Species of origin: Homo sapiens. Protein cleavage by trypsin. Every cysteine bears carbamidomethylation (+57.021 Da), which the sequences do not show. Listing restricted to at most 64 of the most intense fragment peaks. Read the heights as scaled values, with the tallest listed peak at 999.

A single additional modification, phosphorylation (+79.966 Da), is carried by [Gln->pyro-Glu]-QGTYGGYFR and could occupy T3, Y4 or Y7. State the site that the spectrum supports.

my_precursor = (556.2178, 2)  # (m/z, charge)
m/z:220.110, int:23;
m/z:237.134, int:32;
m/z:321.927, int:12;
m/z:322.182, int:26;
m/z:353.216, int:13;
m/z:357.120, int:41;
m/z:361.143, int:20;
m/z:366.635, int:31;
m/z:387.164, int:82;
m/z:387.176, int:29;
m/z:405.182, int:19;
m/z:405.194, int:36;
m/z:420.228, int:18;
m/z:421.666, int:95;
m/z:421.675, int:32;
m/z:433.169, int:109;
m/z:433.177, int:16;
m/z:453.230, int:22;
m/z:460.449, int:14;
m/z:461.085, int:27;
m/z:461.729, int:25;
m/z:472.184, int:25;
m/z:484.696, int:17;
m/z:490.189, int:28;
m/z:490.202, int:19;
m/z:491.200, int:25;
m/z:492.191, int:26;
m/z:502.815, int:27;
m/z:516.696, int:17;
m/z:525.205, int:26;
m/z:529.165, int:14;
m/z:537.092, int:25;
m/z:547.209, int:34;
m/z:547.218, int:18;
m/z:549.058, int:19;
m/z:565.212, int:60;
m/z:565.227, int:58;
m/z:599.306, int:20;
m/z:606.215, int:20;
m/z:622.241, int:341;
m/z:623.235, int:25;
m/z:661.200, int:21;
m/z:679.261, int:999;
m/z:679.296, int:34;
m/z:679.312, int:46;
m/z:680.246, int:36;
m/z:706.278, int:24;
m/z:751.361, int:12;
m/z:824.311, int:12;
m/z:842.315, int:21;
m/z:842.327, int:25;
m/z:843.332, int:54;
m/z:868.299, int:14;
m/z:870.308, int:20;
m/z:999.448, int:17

The modification sits at Y7, so the peptide is [Gln->pyro-Glu]-QGTYGGY[Phospho]FR. Evidence: b_4 at 433.169, y_4 at 622.241 and y_5 at 679.261. Fits Y7. Does not fit Y4. On the basis of b_4 at 433.169, y_4 at 622.241 and y_5 at 679.261, the site that fits is Y7, not T3.

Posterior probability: 99%
Assignments: y_5 at 679.261 | y_4 at 622.241 | b_4 at 433.169 | y_6^2+ at 421.666 | y_3 at 565.212 | prec-H2O^2+ at 547.209 | b_5 at 490.189 | y_8-NH3^2+ at 492.191 | y_2 at 322.182 | y_6 at 842.327 | y_7^2+ at 472.184 | b_6 at 547.218